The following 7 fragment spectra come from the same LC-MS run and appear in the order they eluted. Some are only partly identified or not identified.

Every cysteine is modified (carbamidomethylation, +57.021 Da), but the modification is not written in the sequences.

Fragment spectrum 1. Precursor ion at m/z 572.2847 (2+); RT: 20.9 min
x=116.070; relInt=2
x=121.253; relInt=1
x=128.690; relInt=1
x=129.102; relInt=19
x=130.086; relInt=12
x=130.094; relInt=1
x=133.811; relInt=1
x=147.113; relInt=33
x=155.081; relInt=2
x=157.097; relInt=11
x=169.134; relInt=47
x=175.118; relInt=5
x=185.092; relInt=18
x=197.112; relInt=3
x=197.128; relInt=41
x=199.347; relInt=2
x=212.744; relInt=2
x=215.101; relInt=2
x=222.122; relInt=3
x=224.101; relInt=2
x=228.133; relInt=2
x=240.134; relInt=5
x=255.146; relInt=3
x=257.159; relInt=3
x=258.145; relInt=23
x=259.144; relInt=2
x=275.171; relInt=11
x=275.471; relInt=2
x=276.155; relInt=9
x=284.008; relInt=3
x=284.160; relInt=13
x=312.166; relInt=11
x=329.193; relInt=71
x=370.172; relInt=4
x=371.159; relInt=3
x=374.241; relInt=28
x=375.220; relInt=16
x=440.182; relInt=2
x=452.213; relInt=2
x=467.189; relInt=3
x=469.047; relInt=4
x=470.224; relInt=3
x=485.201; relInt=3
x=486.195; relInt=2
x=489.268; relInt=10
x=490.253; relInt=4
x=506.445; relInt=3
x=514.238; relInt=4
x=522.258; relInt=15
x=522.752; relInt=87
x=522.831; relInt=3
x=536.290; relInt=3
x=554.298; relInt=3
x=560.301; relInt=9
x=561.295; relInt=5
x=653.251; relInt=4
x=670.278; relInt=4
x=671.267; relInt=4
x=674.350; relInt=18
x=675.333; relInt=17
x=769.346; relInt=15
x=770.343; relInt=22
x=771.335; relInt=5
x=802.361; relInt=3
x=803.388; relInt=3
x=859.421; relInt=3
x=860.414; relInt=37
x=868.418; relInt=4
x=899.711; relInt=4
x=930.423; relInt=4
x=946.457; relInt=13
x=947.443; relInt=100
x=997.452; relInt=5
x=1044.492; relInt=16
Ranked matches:
1. VPSGQ[Deamidated]NADVQK: fair, 80%
2. VPSGQN[Deamidated]ADVQK: speculative, 15%
Measured neutral mass: 1142.555 Da
Peak identities for the first candidate:
y1-H2O: 129.102
y1-NH3: 130.086
y1: 147.113
PS-CO internal: 157.097
a2: 169.134
PS internal: 185.092
b2: 197.128
DV internal: 215.101
VQ internal: 228.133
y2-H2O: 257.159
y2-NH3: 258.145
y2: 275.171
b3: 284.160
y3: 374.241
b5-H2O: 452.213
b5: 470.224
PSGQ[Deamidated]N internal: 485.201
y4: 489.268
y10-NH3^2: 514.238
y10^2: 522.752
y5: 560.301
y6: 674.350
b8: 770.343
y7: 803.388
y8: 860.414
y9-NH3: 930.423
y9: 947.443
b10: 997.452
y10: 1044.492

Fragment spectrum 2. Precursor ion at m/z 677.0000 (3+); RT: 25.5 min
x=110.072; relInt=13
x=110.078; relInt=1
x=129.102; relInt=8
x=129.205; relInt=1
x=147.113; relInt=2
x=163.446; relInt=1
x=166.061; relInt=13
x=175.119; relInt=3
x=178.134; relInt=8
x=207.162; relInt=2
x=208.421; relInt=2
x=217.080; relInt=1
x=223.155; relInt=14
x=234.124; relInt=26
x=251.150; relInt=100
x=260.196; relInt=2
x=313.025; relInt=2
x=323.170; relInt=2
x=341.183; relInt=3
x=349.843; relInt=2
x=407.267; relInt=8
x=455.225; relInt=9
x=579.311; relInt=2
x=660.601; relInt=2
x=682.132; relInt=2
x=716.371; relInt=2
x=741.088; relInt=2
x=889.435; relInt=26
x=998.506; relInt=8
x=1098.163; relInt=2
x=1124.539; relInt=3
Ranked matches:
1. LHPDKNPN[Deamidated]NPNAHGDFLK: speculative, 25%
2. LHPDKNPNN[Deamidated]PNAHGDFLK: speculative, 25%
3. LHPDKN[Deamidated]PNNPNAHGDFLK: speculative, 25%
4. LHPDKNPNNPNAHGDFLK at M+1: speculative, 15%
Measured neutral mass: 2027.978 Da
Peak identities for the first candidate:
Imm-H: 110.072
y1-H2O: 129.102
y1: 147.113
a2: 223.155
b2: 251.150
y2: 260.196
PDK internal: 341.183
y3: 407.267
PDKN internal: 455.225
y5: 579.311
y6: 716.371
y9: 998.506

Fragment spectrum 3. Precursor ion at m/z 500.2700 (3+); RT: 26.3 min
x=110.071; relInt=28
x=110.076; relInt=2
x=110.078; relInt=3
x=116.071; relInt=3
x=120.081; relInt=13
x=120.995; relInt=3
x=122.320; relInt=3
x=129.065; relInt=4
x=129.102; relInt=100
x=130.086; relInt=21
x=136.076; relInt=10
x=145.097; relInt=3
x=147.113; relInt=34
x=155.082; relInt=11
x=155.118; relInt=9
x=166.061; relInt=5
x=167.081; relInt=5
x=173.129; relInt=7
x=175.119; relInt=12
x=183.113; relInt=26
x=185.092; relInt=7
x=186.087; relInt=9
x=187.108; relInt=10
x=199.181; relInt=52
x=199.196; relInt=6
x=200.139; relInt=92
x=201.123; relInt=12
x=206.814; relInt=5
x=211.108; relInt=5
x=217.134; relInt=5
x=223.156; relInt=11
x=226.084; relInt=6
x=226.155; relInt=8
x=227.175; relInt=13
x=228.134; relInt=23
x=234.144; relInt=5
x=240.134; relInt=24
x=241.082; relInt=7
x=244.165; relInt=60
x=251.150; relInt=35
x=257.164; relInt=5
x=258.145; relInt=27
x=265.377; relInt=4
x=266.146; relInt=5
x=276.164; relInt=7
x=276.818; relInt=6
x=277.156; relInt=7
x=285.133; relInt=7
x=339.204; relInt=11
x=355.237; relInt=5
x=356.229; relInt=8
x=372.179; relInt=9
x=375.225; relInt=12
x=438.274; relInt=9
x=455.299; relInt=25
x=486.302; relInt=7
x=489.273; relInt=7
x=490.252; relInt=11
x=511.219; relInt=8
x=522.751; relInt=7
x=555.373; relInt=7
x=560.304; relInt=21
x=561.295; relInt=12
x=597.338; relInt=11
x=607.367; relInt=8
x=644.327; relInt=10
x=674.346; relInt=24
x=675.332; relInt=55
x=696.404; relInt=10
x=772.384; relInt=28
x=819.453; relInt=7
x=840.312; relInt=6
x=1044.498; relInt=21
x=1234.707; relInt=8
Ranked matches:
1. NLKVPSGQNADVQ[Deamidated]K: fair, 65%
2. NLKVPSGQN[Deamidated]ADVQK: speculative, 15%
Measured neutral mass: 1497.788 Da
Peak identities for the first candidate:
y1-H2O: 129.102
y1-NH3: 130.086
y1: 147.113
a2: 200.139
b2-NH3: 211.108
b2: 228.134
y2-H2O: 258.145
b3-NH3: 339.204
b3: 356.229
y3: 375.225
b4-NH3: 438.274
b4: 455.299
y4: 490.252
y10^2: 522.751
y5: 561.295
y6: 675.332
b7: 696.404
y10: 1044.498

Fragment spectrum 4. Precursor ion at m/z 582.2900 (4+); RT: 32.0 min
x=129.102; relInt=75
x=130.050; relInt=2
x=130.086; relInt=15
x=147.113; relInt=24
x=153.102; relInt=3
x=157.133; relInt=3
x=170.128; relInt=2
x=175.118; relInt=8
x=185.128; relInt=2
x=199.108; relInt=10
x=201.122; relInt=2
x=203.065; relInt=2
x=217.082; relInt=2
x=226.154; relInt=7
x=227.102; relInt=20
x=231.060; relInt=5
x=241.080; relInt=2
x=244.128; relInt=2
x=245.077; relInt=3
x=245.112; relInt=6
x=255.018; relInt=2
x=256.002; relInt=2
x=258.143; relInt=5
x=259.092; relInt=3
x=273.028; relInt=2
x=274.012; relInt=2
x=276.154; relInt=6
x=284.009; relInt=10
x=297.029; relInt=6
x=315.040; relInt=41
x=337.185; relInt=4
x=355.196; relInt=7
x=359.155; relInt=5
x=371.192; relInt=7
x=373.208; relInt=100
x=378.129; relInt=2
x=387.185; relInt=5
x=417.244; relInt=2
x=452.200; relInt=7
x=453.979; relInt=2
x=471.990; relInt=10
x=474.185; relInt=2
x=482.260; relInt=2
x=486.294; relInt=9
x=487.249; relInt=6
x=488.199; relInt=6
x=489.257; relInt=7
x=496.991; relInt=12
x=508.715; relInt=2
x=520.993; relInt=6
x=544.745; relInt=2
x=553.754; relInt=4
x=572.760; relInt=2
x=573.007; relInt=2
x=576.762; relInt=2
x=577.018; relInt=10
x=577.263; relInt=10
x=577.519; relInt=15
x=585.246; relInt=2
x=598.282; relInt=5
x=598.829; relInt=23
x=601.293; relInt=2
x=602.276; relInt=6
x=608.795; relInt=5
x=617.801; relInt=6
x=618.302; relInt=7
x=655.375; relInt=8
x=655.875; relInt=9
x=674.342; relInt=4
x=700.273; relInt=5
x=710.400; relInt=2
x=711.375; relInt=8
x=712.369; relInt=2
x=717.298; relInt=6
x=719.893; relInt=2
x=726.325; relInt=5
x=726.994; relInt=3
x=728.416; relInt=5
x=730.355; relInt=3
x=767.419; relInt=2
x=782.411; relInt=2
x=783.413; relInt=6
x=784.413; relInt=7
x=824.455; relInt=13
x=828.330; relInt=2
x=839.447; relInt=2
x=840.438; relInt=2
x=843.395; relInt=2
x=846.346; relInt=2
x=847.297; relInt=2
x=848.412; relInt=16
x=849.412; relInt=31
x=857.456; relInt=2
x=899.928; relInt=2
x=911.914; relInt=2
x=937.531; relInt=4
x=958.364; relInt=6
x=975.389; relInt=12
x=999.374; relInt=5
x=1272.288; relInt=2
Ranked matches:
1. KKDDDDEEIGGPK[Acetyl]EELIPEK: firm, 98%
Monoisotopic mass: 2325.1224 Da
Error: +3.7 ppm
Measured neutral mass: 2325.131 Da
Peak identities:
b2^2: 129.102
y1-NH3: 130.086
y1: 147.113
PE-CO internal: 199.108
DD-CO internal: 203.065
DE-CO internal: 217.082
PE internal: 227.102
DD internal: 231.060
EE-H2O internal: 241.080
b4^2: 244.128
DE internal: 245.077
y2-H2O: 258.143
EE internal: 259.092
y2: 276.154
b3-NH3: 355.196
b6^2: 359.155
y3: 373.208
KDDD internal: 474.185
y4: 486.294
b4: 487.249
b8^2: 488.199
b9^2: 544.745
b5-NH3: 585.246
b5: 602.276
b6-NH3: 700.273
y6-H2O: 710.400
b6: 717.298
b13-H2O^2: 726.325
y6: 728.416
b7-H2O: 828.330
y7-H2O: 839.447
y7-NH3: 840.438
b7: 846.346
y7: 857.456
b16-H2O^2: 911.914
b8-NH3: 958.364
b8: 975.389

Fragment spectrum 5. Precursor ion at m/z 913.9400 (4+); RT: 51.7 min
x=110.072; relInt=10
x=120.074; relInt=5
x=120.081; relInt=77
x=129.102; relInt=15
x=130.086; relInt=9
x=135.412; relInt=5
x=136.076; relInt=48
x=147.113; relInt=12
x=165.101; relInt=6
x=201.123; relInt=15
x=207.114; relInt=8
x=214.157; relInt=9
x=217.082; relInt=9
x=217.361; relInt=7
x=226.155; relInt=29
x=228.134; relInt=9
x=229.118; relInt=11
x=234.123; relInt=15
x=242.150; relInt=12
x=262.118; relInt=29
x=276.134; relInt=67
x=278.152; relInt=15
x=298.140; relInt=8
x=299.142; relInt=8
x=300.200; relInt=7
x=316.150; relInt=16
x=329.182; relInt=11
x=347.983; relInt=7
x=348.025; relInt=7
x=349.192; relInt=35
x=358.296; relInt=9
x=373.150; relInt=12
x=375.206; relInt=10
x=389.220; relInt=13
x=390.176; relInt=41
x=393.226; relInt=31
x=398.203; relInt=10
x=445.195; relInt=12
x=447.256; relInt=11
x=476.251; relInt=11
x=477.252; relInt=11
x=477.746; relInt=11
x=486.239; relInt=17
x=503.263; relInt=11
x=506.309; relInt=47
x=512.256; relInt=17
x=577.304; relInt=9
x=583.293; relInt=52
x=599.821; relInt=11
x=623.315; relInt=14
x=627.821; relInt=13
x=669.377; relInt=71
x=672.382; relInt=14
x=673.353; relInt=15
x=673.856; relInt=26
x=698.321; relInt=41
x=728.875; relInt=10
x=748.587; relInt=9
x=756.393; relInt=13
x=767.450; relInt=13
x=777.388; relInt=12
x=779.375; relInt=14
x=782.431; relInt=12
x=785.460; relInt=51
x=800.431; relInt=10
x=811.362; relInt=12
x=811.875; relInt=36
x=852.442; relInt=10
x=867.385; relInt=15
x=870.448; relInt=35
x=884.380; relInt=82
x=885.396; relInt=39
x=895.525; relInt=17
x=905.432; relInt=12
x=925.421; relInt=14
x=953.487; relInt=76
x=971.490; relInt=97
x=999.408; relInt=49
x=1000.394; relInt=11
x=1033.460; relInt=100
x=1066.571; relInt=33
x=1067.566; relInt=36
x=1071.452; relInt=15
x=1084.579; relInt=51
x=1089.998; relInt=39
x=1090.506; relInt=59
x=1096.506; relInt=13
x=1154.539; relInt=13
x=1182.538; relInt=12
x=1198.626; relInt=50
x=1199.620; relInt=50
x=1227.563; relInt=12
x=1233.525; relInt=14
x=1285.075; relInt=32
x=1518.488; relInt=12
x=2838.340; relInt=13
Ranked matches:
1. AALHLYSNTLNFQISEVEPKYYADGEDAYAMK at M+1: good, 90%
Monoisotopic mass: 3650.7239 Da
Measured neutral mass: 3651.731 Da (M+1 peak)
Peak identities:
Imm-H: 110.072
Imm-F: 120.081
y1-H2O: 129.102
y1-NH3: 130.086
Imm-Y: 136.076
y1: 147.113
IS internal: 201.123
QI-CO internal: 214.157
SE internal: 217.082
PK internal: 226.155
LN internal: 228.134
EV internal: 229.118
NF-CO internal: 234.123
QI internal: 242.150
NF internal: 262.118
FQ internal: 276.134
y2: 278.152
SEV-H2O internal: 298.140
SEV internal: 316.150
NTL internal: 329.182
y3: 349.192
LNF internal: 375.206
FQI internal: 389.220
NFQ internal: 390.176
b4: 393.226
SEVE internal: 445.195
TLNF internal: 476.251
b9-H2O^2: 477.252
b9-NH3^2: 477.746
LNFQ internal: 503.263
b5: 506.309
y4: 512.256
y5: 583.293
b11^2: 599.821
b6: 669.377
b12^2: 673.353
b12^2+i: 673.856
y6: 698.321
b13-NH3^2: 728.875
b7: 756.393
y14^2: 811.362
b8-H2O: 852.442
y15-NH3^2: 867.385
b8: 870.448
y8: 884.380
y16^2: 925.421
b9-H2O: 953.487
b9: 971.490
y9: 999.408
y18^2: 1033.460
b10-H2O: 1066.571
b10-NH3: 1067.566
b10: 1084.579
y19^2: 1089.998
y19^2+i: 1090.506
b11: 1198.626
b11+i: 1199.620
y21^2: 1227.563
y11: 1233.525

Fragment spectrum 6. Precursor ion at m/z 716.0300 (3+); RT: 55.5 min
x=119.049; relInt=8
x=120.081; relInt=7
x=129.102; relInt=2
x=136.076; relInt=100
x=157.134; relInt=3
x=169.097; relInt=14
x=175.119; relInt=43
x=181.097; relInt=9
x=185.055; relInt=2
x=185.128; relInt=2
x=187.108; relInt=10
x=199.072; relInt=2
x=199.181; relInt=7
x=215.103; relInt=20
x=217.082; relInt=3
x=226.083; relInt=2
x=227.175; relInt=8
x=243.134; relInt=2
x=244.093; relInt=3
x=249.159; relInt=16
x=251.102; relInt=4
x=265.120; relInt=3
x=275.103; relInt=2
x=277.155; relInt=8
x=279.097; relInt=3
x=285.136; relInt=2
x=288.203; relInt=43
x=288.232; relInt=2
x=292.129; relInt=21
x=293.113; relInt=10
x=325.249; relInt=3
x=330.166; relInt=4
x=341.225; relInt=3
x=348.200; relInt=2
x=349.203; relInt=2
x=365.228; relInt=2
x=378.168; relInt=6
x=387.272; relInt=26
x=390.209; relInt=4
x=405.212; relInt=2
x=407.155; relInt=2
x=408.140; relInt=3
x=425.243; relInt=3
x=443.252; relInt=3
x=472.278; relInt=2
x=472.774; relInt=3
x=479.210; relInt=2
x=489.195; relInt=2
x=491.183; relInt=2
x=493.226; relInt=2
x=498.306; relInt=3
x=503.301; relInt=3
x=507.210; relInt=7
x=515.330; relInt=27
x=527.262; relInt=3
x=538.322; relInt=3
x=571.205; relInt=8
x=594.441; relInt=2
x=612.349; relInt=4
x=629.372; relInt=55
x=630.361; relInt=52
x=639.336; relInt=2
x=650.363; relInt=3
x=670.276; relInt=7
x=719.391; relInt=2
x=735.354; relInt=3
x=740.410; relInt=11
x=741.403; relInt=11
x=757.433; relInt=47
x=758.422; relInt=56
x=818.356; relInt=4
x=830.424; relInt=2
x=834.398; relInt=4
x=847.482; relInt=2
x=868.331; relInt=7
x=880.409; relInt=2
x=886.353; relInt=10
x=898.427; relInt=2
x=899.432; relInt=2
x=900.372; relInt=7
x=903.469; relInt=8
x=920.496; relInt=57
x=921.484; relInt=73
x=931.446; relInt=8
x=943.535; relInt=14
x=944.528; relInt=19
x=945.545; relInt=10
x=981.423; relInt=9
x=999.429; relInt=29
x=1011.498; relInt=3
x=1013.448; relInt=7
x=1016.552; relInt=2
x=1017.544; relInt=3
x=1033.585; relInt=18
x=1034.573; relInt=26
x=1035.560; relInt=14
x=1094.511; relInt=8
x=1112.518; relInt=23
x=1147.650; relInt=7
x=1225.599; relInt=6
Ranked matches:
1. VDYEYSELLLYQ[Deamidated]NQVLR: fair, 65%
2. VDYEYSELLLYQN[Deamidated]QVLR: speculative, 30%
Measured neutral mass: 2145.068 Da
Peak identities for the first candidate:
Imm-Y: 136.076
y1: 175.119
a2: 187.108
SE-H2O internal: 199.072
LL-CO internal: 199.181
b2: 215.103
SE internal: 217.082
LL internal: 227.175
EL internal: 243.134
Q[Deamidated]N internal: 244.093
LY-CO internal: 249.159
YS internal: 251.102
YE-CO internal: 265.120
YE-H2O internal: 275.103
LY internal: 277.155
DY internal: 279.097
y2: 288.203
YE internal: 293.113
SEL internal: 330.166
b3: 378.168
y3: 387.272
YQ[Deamidated]N internal: 407.155
DYE internal: 408.140
SELL internal: 443.252
b4-H2O: 489.195
y4-NH3: 498.306
b4: 507.210
y4: 515.330
DYEY internal: 571.205
y5-NH3: 612.349
y5: 629.372
b5: 670.276
y6-NH3: 741.403
y6: 758.422
b7-H2O: 868.331
b7: 886.353
y7: 921.484
b8-H2O: 981.423
b8: 999.429
y8-NH3: 1017.544
y8: 1034.573
b9-H2O: 1094.511
b9: 1112.518
y9: 1147.650
b10: 1225.599

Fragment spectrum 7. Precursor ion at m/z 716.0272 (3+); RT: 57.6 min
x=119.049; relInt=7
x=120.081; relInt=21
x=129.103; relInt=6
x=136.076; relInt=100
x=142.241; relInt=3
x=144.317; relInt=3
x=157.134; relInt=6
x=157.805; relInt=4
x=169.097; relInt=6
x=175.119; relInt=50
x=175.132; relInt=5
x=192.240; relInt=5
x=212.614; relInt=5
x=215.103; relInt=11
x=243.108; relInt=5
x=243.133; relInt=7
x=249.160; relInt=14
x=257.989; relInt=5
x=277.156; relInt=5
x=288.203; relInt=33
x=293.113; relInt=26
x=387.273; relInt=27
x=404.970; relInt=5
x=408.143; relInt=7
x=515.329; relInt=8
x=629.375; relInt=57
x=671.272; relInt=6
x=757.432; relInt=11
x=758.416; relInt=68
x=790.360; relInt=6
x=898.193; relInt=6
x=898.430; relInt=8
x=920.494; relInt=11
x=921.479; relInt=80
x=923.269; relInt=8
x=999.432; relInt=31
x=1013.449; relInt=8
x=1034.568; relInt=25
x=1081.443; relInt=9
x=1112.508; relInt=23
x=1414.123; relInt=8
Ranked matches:
1. VDYEYSELLLYQ[Deamidated]NQVLR: firm, 98%
Monoisotopic mass: 2145.0630 Da
Error: -1.5 ppm
Measured neutral mass: 2145.060 Da
Peak identities:
Imm-Y: 136.076
y1: 175.119
b2: 215.103
NQ internal: 243.108
EL internal: 243.133
LY-CO internal: 249.160
LY internal: 277.156
y2: 288.203
YE internal: 293.113
y3: 387.273
DYE internal: 408.143
y4: 515.329
y5: 629.375
y6: 758.416
y7: 921.479
b8: 999.432
y8: 1034.568
b9: 1112.508

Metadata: Sample source (organism): Homo sapiens. Proteins were subjected to digestion with trypsin. Dissociation method: HCD.